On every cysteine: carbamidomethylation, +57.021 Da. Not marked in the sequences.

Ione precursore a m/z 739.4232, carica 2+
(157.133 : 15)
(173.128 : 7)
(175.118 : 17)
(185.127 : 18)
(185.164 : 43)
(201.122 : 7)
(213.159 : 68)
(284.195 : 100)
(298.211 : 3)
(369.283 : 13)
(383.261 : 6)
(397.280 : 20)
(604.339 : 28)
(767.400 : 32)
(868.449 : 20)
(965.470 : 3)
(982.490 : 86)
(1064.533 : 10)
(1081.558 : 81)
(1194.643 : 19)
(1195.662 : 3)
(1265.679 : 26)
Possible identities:
  VLAIVNTYGSTIAR 0.99
Modifications: none; Elemental formula: C66H112N18O20; Monoisotopic mass: 1476.8300 Da; Measured neutral mass: 1476.832 Da
Ion assignments: y_1 = 175.118; y_6 = 604.339; y_7 = 767.400; y_8 = 868.449; y_9 = 982.490; y_10 = 1081.558; y_11 = 1194.643; y_12 = 1265.679; b_2 = 213.159; b_3 = 284.195; b_4 = 397.280; y_9-NH3 = 965.470; y_10-NH3 = 1064.533; a_2 = 185.164; a_4 = 369.283; int. LA-CO = 157.133; int. LA = 185.127; int. LAI = 298.211

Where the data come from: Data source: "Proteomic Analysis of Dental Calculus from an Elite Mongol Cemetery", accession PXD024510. Dental calculus demineralised and proteins extracted by SP3 modified for calculus, trypsin digestion; nanoLC on C18 HSS T3 column, Q Exactive or Q Exactive HF, data-dependent top-12 HCD. Sample details: organism: Homo sapiens; material: dental calculus (archaeological); extract: SP3 protein extraction, trypsin digest. Digestion enzyme: trypsin.